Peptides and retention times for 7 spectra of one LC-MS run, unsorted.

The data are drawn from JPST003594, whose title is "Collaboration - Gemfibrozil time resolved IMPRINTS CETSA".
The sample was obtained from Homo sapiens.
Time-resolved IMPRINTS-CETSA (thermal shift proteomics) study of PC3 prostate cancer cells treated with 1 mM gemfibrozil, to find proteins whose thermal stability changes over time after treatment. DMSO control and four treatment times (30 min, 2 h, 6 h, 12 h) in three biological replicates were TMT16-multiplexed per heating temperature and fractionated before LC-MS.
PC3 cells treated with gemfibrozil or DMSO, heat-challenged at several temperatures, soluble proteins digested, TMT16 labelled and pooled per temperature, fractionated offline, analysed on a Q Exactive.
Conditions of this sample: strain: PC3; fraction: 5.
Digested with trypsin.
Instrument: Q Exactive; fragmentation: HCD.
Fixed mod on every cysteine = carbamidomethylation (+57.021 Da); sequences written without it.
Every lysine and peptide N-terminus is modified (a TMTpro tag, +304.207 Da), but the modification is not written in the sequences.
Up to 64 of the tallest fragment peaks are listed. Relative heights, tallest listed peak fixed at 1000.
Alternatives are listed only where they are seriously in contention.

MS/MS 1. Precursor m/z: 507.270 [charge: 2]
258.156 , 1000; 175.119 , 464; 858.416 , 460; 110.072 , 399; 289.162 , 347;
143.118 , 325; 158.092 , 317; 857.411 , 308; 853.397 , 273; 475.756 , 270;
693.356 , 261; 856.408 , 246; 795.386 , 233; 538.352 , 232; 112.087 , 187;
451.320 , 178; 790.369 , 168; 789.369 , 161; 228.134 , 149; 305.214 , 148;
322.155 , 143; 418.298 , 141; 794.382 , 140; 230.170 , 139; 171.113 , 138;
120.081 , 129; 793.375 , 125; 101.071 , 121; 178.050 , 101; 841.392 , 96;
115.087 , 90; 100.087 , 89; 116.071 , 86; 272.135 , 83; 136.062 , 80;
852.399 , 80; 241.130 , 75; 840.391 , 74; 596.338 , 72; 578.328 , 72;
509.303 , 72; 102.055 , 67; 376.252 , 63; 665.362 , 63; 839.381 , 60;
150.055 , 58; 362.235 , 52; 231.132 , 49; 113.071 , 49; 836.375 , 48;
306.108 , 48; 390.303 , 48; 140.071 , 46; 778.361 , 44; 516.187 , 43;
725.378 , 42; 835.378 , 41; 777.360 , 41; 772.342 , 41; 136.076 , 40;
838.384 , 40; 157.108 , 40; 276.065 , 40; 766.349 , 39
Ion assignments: y1 +R = 175.119; y3 +GG = 289.162; b1 +G = 362.235; b2 +F = 509.303; b3 +S = 596.338; b4 +E = 725.378; y1-H2O = 157.108; y1-NH3 = 158.092; y3-NH3 = 272.135; b3-H2O = 578.328; imm E = 102.055; imm R-NH3 = 112.087; imm F = 120.081; intact tag = 305.214
ID: GFSEGGR
How sure: 90%
Other contenders: n/a
tR = 27.6 min

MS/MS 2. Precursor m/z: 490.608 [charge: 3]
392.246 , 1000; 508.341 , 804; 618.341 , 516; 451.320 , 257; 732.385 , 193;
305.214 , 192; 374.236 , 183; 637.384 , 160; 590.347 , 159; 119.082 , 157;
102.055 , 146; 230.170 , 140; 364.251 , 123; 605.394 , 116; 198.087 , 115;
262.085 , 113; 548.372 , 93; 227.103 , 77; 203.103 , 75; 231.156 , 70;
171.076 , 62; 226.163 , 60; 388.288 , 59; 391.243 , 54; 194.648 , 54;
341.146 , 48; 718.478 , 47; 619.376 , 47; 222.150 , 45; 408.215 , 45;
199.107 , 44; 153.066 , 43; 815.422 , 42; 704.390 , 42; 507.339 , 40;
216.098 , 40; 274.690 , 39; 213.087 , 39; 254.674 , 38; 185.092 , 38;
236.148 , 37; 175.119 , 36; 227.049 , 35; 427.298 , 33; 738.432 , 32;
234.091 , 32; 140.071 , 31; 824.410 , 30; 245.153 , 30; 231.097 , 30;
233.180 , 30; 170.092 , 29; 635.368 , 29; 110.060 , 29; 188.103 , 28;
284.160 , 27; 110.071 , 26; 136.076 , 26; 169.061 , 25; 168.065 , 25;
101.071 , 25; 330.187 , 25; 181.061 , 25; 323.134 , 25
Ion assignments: y1 +K = 451.320; y1(2+) = 226.163; y2 +G = 508.341; y2(2+) = 254.674; y3 +E = 637.384; y4 +T = 738.432; b1 +S = 392.246; b3 +PE = 618.341; b4 +N = 732.385; y3-H2O = 619.376; b5-H2O = 815.422; a1 = 364.251; a3 = 590.347; a4 = 704.390; int NT-CO = 188.103; int NT-H2O = 198.087; int PE-CO = 199.107; int TE-CO = 203.103; int TE-H2O = 213.087; int NT = 216.098; int PE = 227.103; int TE = 231.097; int PEN-H2O = 323.134; int PEN = 341.146; imm E = 102.055; intact tag = 305.214
ID: SPENTEGK
How sure: 99%
Other contenders: n/a
tR = 29.0 min

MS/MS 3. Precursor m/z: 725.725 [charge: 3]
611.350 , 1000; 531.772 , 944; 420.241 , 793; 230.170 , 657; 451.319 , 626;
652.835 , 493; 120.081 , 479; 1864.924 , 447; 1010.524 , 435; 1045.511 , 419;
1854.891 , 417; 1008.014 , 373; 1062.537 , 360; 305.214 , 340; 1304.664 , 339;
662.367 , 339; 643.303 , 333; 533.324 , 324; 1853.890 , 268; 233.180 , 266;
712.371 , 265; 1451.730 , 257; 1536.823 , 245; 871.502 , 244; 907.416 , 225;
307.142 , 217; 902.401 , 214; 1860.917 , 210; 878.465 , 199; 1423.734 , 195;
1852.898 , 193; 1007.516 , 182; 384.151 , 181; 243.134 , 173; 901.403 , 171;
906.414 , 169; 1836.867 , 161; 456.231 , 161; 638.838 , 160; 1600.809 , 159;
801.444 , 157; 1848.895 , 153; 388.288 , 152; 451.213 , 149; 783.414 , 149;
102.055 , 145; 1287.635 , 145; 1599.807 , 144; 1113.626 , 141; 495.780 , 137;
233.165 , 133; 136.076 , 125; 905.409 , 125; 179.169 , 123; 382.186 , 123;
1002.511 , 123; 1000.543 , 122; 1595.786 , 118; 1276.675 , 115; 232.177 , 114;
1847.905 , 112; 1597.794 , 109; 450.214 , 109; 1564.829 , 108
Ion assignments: y1 +K = 451.319; y2 +C = 611.350; y4 +FI = 871.502; y5 +E = 1000.543; y6 +I = 1113.626; y11(2+) = 878.465; b1 +D = 420.241; b2 +I = 533.324; b3 +E = 662.367; b6 +RED = 1062.537; b6(2+) = 531.772; b8 +IE = 1304.664; b8(2+) = 652.835; b9 +F = 1451.730; b10 +I = 1564.829; b4-NH3 = 801.444; b6-NH3 = 1045.511; b8-NH3 = 1287.635; a8 = 1276.675; a9 = 1423.734; a10 = 1536.823; int IE = 243.134; imm E = 102.055; imm F = 120.081; intact tag = 305.214
ID: DIEREDIEFICK
How sure: 99%
Other contenders: n/a
tR = 53.1 min

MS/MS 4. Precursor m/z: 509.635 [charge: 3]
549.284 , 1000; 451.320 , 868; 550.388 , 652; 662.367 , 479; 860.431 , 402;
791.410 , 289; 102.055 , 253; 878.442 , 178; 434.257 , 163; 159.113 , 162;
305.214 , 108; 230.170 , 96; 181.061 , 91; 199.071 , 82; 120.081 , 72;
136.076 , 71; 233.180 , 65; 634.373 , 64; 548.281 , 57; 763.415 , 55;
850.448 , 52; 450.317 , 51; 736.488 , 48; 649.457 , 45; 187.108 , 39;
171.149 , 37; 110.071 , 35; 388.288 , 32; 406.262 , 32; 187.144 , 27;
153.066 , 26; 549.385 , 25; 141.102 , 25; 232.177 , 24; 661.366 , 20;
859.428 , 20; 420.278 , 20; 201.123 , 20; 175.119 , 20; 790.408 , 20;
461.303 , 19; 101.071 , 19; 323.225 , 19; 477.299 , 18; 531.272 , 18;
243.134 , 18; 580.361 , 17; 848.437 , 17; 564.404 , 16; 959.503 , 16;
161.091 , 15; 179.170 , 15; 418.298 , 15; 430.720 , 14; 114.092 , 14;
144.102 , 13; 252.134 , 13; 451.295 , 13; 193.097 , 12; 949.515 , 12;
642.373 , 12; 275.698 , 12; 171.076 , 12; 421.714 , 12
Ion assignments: y1 +K = 451.320; y2 +V = 550.388; y2(2+) = 275.698; y3 +V = 649.457; y4 +S = 736.488; b1 +E = 434.257; b2 +D = 549.284; b3 +L = 662.367; b4 +E = 791.410; b5 +S = 878.442; b2-H2O = 531.272; b5-H2O = 860.431; b6-H2O = 959.503; a1 = 406.262; a3 = 634.373; a4 = 763.415; a5 = 850.448; int SV-CO = 159.113; int SV = 187.108; int LE = 243.134; imm E = 102.055; intact tag = 305.214
ID: EDLESVVK
How sure: 99%
Other contenders: n/a
tR = 49.2 min

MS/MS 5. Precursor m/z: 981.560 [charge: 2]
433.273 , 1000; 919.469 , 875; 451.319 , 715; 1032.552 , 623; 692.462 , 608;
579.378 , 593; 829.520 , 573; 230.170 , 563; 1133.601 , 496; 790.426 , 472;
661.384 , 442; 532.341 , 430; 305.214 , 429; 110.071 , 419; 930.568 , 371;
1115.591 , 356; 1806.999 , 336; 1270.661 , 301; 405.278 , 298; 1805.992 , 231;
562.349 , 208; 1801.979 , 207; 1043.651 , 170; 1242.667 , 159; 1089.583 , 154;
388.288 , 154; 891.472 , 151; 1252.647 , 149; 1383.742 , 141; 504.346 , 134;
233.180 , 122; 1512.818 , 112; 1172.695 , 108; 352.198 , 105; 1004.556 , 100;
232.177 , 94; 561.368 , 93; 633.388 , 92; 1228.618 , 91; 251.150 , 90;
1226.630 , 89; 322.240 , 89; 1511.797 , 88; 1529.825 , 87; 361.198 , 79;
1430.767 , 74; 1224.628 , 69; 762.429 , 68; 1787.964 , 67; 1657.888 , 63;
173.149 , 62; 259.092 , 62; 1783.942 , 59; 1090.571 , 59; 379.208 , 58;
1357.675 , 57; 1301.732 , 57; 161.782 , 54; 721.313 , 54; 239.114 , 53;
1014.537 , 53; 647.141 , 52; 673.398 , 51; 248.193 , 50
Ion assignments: y1 +K = 451.319; y2 +Q = 579.378; y3 +L = 692.462; y4 +H = 829.520; y5 +T = 930.568; y6 +L = 1043.651; y7 +E = 1172.695; y8 +E = 1301.732; y9 +E = 1430.767; b1 +Q = 433.273; b2 +V = 532.341; b3 +E = 661.384; b4 +E = 790.426; b5 +E = 919.469; b6 +L = 1032.552; b7 +T = 1133.601; b8 +H = 1270.661; b9 +L = 1383.742; b10 +Q = 1511.797; y2-H2O = 561.368; y2-NH3 = 562.349; y10-NH3 = 1512.818; b6-H2O = 1014.537; b7-H2O = 1115.591; b8-H2O = 1252.647; a1 = 405.278; a2 = 504.346; a3 = 633.388; a4 = 762.429; a5 = 891.472; a6 = 1004.556; a8 = 1242.667; int TH = 239.114; int HL = 251.150; int EE = 259.092; int LTH = 352.198; int HLQ = 379.208; imm H = 110.071; intact tag = 305.214
ID: QVEEELTHLQK
How sure: 99%
Other contenders: n/a
tR = 47.2 min

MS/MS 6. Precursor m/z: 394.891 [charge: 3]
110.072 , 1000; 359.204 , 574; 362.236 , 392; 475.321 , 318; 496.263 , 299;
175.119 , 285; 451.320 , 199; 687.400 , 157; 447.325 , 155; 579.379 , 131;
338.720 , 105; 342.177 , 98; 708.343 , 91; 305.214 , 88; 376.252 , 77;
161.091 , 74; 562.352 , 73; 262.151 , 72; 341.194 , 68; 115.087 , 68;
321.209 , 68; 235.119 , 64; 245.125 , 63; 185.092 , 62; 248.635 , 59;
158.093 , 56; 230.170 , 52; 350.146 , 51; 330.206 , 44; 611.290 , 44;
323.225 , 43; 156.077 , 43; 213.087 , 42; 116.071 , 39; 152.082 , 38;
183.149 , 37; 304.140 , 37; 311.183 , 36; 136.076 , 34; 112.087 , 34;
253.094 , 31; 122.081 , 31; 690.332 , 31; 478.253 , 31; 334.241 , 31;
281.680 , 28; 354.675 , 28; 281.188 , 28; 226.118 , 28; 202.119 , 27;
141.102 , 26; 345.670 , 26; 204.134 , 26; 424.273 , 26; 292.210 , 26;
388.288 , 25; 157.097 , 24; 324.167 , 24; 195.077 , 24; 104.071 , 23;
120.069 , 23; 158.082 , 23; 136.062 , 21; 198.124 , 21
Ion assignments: y1 +R = 175.119; y2 +S = 262.151; y3 +P = 359.204; y4 +H = 496.263; y4(2+) = 248.635; y5 +D = 611.290; y6 +P = 708.343; y6(2+) = 354.675; b1 +G = 362.236; b2 +L = 475.321; b4 +PD = 687.400; y1-NH3 = 158.093; y2-NH3 = 245.125; y3-H2O = 341.194; y3-NH3 = 342.177; y4-H2O = 478.253; y6-H2O = 690.332; y6-H2O(2+) = 345.670; a1 = 334.241; a2 = 447.325; int PS-CO = 157.097; int PS = 185.092; int PD = 213.087; int HP = 235.119; int DH = 253.094; int PDH = 350.146; imm H = 110.072; imm R-NH3 = 112.087; intact tag = 305.214
ID: GLPDHPSR
How sure: 99%
Other contenders: n/a
tR = 25.0 min

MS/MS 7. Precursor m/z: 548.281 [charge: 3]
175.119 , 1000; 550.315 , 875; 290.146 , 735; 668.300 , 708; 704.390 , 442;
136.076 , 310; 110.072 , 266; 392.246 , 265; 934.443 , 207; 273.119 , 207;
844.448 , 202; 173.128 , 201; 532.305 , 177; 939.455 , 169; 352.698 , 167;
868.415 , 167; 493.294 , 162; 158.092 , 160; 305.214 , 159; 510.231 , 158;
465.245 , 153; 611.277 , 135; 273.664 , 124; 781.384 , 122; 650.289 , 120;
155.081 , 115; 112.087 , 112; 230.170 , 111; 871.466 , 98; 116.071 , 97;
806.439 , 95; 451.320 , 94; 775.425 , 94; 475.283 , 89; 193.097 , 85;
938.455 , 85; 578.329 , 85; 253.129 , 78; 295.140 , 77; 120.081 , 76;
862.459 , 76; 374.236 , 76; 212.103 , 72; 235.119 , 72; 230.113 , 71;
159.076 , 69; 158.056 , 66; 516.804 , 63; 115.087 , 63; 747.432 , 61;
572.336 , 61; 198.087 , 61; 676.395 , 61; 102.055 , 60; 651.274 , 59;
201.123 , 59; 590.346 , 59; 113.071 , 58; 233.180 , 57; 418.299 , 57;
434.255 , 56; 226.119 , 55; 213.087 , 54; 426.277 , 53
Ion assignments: y1 +R = 175.119; y2 +D = 290.146; y4 +GY = 510.231; y5 +T = 611.277; y6 +G = 668.300; y7 +L = 781.384; y8 +S = 868.415; y9 +A = 939.455; b1 +S = 392.246; b2 +T = 493.294; b3 +G = 550.315; b5 +PG = 704.390; b6 +A = 775.425; b7 +S = 862.459; y1-NH3 = 158.092; y2-NH3 = 273.119; y6-H2O = 650.289; y6-NH3 = 651.274; b2-H2O = 475.283; b3-H2O = 532.305; b7-H2O = 844.448; a5 = 676.395; a6 = 747.432; int GP = 155.081; int TG = 159.076; int SL-CO = 173.128; int SL = 201.123; int GPG = 212.103; int PGA = 226.119; imm R-NH3 = 112.087; imm Y = 136.076; intact tag = 305.214
ID: STGPGASLGTGYDR
How sure: 99%
Other contenders: n/a
tR = 37.0 min